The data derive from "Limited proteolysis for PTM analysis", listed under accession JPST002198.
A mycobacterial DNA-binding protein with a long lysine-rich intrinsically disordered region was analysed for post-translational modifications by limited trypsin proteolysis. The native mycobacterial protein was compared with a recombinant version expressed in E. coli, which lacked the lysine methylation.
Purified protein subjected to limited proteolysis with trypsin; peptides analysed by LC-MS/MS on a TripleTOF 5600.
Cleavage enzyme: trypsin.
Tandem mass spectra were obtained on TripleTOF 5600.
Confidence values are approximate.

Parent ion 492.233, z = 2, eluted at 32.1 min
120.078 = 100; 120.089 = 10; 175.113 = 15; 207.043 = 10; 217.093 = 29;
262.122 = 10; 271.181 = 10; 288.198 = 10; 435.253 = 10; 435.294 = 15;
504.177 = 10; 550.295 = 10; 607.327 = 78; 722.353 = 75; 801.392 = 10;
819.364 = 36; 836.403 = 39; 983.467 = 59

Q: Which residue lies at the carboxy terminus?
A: It is arginine (R).

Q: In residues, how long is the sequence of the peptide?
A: It has 8 residues.

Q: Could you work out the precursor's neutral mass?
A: Using (m/z − 1.00728) × 2, the mass is 982.451 Da.

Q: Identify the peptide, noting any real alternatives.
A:
1) FNDGDFLR (almost certain, 99%)

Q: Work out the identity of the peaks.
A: b2 262.122 | y2-NH3 271.181 | y2 288.198 | y4 550.295 | y5 607.327 | y6 722.353 | y7-NH3 819.364 | y7 836.403 | precursor 983.467

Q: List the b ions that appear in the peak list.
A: b2.

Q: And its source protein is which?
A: Maltodextrin phosphorylase (malP, P00490, Escherichia coli), residues 234 to 241.